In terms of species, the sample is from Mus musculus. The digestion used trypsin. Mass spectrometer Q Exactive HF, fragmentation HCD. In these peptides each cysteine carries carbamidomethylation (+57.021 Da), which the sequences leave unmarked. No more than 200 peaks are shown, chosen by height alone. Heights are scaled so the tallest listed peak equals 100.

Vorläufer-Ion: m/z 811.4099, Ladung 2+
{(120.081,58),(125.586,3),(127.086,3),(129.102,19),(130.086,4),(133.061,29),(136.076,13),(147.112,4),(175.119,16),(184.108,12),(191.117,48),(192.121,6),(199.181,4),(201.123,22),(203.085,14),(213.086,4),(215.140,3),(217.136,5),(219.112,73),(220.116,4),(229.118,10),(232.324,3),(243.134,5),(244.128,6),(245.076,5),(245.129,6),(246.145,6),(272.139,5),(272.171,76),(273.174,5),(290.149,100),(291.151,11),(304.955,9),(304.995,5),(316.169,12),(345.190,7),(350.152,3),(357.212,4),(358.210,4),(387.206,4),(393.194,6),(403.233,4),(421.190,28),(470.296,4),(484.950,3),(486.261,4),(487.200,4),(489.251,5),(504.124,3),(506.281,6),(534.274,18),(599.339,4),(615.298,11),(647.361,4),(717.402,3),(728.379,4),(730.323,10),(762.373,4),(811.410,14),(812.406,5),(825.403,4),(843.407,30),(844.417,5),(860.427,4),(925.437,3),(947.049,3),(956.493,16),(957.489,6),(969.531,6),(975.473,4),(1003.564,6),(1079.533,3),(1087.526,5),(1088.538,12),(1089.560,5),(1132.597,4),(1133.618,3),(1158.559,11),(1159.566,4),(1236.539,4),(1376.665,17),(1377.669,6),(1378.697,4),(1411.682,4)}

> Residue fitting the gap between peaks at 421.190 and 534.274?
The two peaks differ by 113.084; this matches leucine or isoleucine (L/I), residue mass 113.084.

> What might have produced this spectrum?
AFAMIIDKLEEDIN [99%]

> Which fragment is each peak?
y1 = 133.061, y2 = 246.145, y7 = 860.427, y8 = 975.473, y9 = 1088.538, b2 = 219.112, b3 = 290.149, b4 = 421.190, b5 = 534.274, b6 = 647.361, b7 = 762.373, b9 = 1003.564, b10 = 1132.597, b12 = 1376.665, y2-NH3 = 229.118, y7-NH3 = 843.407, b3-H2O = 272.139, a2 = 191.117, a4 = 393.194, a5 = 506.281, precursor²⁺ = 811.410, AM internal = 203.085, LE-CO internal = 215.140, MI-CO internal = 217.136, LE internal = 243.134, DK internal = 244.128, ED internal = 245.076, MI internal = 245.129, AMI internal = 316.169, FAM internal = 350.152, IDK internal = 357.212, IIDK internal = 470.296, LEED internal = 487.200, F immonium = 120.081, a2+i = 192.121, b2+i = 220.116, b3+i = 291.151, y7-NH3+i = 844.417, b12+i = 1377.669

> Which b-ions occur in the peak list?
b2, b3, b4, b5, b6, b7, b9, b10 and b12.

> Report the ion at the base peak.
The peak at m/z 290.149 belongs to b3, i.e. the first 3 residues (AFA), charge 1+.

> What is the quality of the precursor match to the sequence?
m/z (calc) = 811.4107; error = -1.0 ppm.

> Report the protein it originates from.
Poly(rC)-binding protein 1 (Pcbp1, P60335), residues 71 to 84.